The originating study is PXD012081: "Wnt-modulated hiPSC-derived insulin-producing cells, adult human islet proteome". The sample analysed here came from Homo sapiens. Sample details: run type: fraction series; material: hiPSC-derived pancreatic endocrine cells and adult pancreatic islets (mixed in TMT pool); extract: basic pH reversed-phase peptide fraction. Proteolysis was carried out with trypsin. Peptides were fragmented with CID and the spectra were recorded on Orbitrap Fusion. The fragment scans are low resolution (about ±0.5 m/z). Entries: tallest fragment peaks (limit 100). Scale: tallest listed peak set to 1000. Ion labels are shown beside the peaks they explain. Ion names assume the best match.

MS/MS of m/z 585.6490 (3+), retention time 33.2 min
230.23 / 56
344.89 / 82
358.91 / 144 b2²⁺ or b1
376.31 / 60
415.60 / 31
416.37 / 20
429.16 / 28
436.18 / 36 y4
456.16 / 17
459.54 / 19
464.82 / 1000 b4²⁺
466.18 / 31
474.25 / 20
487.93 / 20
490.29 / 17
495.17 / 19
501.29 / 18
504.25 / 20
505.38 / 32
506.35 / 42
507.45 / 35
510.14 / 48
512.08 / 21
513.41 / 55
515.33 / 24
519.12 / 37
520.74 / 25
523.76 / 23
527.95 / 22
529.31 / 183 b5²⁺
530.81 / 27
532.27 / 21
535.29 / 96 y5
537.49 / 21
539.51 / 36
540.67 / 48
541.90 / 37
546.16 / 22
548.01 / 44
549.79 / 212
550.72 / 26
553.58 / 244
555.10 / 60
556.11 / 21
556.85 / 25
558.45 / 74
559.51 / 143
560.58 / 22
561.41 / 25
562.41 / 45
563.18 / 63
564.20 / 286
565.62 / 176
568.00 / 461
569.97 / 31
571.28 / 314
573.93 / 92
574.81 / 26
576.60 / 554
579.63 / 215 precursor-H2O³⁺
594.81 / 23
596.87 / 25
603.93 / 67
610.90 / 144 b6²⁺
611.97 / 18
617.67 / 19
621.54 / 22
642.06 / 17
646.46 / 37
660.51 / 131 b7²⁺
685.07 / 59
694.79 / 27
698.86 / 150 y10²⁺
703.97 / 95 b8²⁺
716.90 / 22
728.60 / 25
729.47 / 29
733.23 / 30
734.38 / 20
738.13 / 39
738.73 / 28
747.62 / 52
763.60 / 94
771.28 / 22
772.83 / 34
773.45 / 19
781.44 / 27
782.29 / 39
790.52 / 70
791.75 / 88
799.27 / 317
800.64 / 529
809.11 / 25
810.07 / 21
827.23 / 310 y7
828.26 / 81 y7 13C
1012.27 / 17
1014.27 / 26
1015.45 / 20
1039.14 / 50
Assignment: [TMT6plex]-EK[TMT6plex]PDEYVSSSR - confident
Chemical formula: C70[13C]8H125N17[15N]2O26
Calculated mass: 1753.9252 Da
Precursor error: -0.0 ppm
Intensity explained: 30%
Bond coverage: 6 of 10
Protein: BRD4-interacting chromatin-remodeling complex-associated protein (BICRA, Q9NZM4)
Location: 1196-1206
Taxon: Homo sapiens
Neutral mass: 1753.925 Da